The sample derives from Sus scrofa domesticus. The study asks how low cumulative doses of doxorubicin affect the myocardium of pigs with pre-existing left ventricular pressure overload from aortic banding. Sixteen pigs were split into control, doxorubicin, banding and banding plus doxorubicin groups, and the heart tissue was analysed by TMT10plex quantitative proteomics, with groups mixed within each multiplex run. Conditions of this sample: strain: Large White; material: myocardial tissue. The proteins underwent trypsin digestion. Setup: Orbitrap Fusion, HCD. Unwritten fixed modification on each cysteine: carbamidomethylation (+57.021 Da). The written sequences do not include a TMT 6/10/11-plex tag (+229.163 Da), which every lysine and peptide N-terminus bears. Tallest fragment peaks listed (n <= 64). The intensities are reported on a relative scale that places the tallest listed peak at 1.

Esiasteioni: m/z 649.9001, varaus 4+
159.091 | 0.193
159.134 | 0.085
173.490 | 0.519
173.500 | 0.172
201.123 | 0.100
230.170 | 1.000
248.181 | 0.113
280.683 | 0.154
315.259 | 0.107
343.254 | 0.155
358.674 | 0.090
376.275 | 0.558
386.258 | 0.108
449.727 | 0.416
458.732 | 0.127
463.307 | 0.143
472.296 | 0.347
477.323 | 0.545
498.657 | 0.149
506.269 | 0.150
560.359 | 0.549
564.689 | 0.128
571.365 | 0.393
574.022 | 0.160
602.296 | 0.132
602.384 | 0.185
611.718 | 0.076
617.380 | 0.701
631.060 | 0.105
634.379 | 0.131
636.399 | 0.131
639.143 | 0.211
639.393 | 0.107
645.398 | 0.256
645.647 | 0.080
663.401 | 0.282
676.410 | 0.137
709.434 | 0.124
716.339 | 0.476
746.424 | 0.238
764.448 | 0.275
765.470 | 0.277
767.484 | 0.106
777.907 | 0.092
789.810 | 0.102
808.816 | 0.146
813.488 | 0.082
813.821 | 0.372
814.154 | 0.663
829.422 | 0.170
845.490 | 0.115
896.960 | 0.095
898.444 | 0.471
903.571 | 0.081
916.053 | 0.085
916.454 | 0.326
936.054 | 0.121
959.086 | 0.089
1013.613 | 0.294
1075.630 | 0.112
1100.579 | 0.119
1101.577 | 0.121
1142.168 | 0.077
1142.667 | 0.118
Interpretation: IEVPVSGRPKPTITWTK (secure, 99%)
Elemental formula: C112[13C]12H205N26[15N]3O30 | Monoisotopic mass: 2595.5721 Da | Precursor error: -0.3 ppm | Intensity explained: 37% | Bond coverage: 11 of 16 | Precursor neutral mass: 2595.571 Da
Assignments: 230.170 -> cleaved tag, 376.275 -> y1, 477.323 -> y2, 571.365 -> b3, 472.296 -> b2, 1013.613 -> y14^2, 663.401 -> y3, 765.470 -> y9^2, 764.448 -> y4, 645.398 -> b14^3, 159.091 -> imm W, 574.022 -> b12^3, 343.254 -> b1, 1075.630 -> y7, 315.259 -> a1, 767.484 -> b5, 959.086 -> b14-NH3^2, 645.647 -> precursor-NH3^4, 611.718 -> b13^3
Probable second peptide in the scan: DAGEGGLSLAVEGPSK [z=3] - 463.307 -> y2, 560.359 -> y3, 602.296 -> b4, 617.380 -> y4, 716.339 -> b6, 746.424 -> y5, 829.422 -> b7, 845.490 -> y6, 916.454 -> b8, 1100.579 -> b10